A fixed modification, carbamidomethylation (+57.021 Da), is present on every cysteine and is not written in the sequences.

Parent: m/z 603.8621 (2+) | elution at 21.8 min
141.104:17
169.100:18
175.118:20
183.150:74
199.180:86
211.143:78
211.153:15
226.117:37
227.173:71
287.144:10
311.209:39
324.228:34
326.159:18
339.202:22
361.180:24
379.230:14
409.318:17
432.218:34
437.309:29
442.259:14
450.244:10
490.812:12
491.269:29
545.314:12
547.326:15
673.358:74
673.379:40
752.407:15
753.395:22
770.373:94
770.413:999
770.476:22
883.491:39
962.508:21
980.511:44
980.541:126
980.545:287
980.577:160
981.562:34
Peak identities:
175.118 y1 +R
361.180 y3 +GE
432.218 y4 +A
545.314 y5 +L
673.358 y7 +AG
770.413 y8 +P
883.491 y9 +L
442.259 y9^2
980.545 y10 +P
547.326 y11^2 +L
227.173 b2 +LL
324.228 b3 +P
437.309 b4 +L
752.407 y8-18
753.395 y8-17
199.180 a2
409.318 a4
141.104 internal PA-28
169.100 internal PA
183.150 internal LP-28
211.143 internal LP
226.117 internal PAG
339.202 internal LPAG
379.230 internal PLPA
981.562 y10 M+1
Rank 1: LLPLPAGLAGER
Certainty: 99%
Mods: none
Backbone bonds with an ion: 9 of 11
Stretches of unproven order: A6-G7, G10-E11

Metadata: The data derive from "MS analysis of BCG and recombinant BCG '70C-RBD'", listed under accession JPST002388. The study checks expression of a recombinant fusion protein (MPB70 C-terminal region with the SARS-CoV-2 spike receptor-binding domain) in Mycobacterium bovis BCG. Culture filtrate and cell lysate of parental BCG and recombinant BCG 70C-RBD were separated by SDS-PAGE, and bands near 40 and 60 kDa were analysed by LC-MS/MS. Recorded for this sample: organism: Mycobacterium bovis BCG; medium: Sauton medium; extract: SDS-PAGE gel band, in-gel trypsin digest. The protease here was trypsin. For these measurements the instrument was TripleTOF 5600.